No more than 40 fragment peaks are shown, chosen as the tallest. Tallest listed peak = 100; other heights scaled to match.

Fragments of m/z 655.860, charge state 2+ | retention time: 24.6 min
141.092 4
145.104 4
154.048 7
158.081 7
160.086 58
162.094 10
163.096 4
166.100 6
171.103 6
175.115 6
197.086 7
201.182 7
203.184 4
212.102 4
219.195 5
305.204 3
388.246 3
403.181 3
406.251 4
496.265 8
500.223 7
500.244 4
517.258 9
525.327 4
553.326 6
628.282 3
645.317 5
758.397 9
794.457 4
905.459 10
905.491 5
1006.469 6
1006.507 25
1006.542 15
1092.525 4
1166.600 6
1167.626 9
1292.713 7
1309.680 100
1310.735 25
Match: [iTRAQ8plex]-TFIQPNMR - probable, 90%
Mods: an iTRAQ 8-plex tag on the N-terminus
Molecular formula: C51[13C]7H95N16[15N]O15S
Calculated monoisotopic mass: 1309.7119 Da
Matched intensity: 14%
Bonds covered: 4 of 7
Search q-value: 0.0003
Taxon: Mus musculus
Observed mass: 1309.705 Da
Order not fixed by the main ion series: P5-R8
Fragment assignments:
  403.181 y3-NH3
  500.223 y4-NH3
  517.258 y4
  525.327 a2
  553.326 b2
  628.282 y5-NH3
  645.317 y5
  758.397 y6
  794.457 b4
  905.459 y7

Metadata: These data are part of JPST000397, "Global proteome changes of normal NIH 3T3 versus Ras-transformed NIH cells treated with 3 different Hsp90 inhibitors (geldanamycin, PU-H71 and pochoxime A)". Sample origin: Mus musculus. Sample conditions: material: cultured fibroblast cells; time: 24 h treatment; medium: DMEM with 10% fetal bovine serum; mixed in run: normal NIH-3T3 and Ras-transformed NIH-3T3 cells treated with vehicle (DMSO), geldanamycin, PU-H71 or pochoxime A. Cleaved with trypsin. The data come from TripleTOF 5600.